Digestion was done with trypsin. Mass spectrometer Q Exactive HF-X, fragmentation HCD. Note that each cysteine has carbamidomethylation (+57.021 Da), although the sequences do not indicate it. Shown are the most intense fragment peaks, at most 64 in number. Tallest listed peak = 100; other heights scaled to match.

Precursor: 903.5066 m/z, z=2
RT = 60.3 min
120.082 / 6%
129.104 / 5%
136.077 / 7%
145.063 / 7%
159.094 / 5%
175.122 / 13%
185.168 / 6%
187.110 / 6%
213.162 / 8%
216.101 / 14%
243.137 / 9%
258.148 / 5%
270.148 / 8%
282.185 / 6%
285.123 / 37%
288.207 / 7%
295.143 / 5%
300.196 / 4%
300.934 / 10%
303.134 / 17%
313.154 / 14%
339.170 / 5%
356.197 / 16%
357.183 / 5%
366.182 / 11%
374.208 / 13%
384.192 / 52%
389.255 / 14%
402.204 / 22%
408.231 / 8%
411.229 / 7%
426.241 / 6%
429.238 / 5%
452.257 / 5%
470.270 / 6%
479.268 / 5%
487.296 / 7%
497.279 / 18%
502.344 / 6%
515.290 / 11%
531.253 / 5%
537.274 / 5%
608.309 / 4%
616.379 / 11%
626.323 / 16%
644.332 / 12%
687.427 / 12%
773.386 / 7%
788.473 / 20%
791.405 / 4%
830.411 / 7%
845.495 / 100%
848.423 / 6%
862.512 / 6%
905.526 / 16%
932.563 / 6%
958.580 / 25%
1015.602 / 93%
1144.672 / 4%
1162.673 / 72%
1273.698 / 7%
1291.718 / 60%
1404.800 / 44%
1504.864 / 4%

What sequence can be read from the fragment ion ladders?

Precursor (2+) at m/z 903.5066: neutral mass 1804.999 Da.

y ions in order from the C-terminus, measured from water plus a proton (19.018):
y1 175.122: +156.104 = R
y2 288.207: +113.085 = L/I
y3 389.255: +101.048 = T
y4 502.344: +113.089 = L/I
y6 687.427: +185.083 = tentatively A + N, or G + Q, order unknown
y7 788.473: +101.046 = T
y8 845.495: +57.022 = G
y9 958.580: +113.085 = L/I
y10 1015.602: +57.022 = G
y11 1162.673: +147.071 = F
y12 1291.718: +129.045 = E
y13 1404.800: +113.082 = L/I
The last y ion falls 401.21 short of MH+, which corresponds to a gap of unknown composition

From the N-terminus, the b series, with one proton (1.007) as its origin:
b2 145.063: +144.056 = tentatively G + S, order unknown
b3 216.101: +71.038 = A
b4 303.134: +87.033 = S
b5 402.204: +99.070 = V
b6 515.290: +113.086 = L/I
b7 644.332: +129.042 = E
b8 791.405: +147.073 = F
b9 848.423: +57.018 = G

So far the sequence reads [144.056 Da]ASVLEFGLGT[185.083 Da]LTLR, with masses in place of the unread parts. L is written for L/I.

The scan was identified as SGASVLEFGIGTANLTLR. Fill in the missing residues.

144.056: SG, 144.053 by calculation
185.083: AN, 185.080 by calculation
Its calculated mass is 1804.968 Da, and the precursor gives 1804.999.

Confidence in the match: 0.99
Peaks accounted for: 120.082: Imm-F; 145.063: b2; 175.122: y1; 185.168: int. VL-CO; 187.110: int. SV; 213.162: int. VL; 216.101: b3; 243.137: int. LE; 258.148: int. ASV; 282.185: int. SVL-H2O; 285.123: b4-H2O; 288.207: y2; 300.196: int. SVL; 303.134: b4; 374.208: a5; 384.192: b5-H2O; 389.255: y3; 402.204: b5; 429.238: int. SVLE; 487.296: a6; 497.279: b6-H2O; 502.344: y4; 515.290: b6; 626.323: b7-H2O; 644.332: b7; 687.427: y6; 773.386: b8-H2O; 788.473: y7; 791.405: b8; 830.411: b9-H2O; 845.495: y8; 848.423: b9; 958.580: y9; 1015.602: y10; 1144.672: y11-H2O; 1162.673: y11; 1273.698: y12-H2O; 1291.718: y12; 1404.800: y13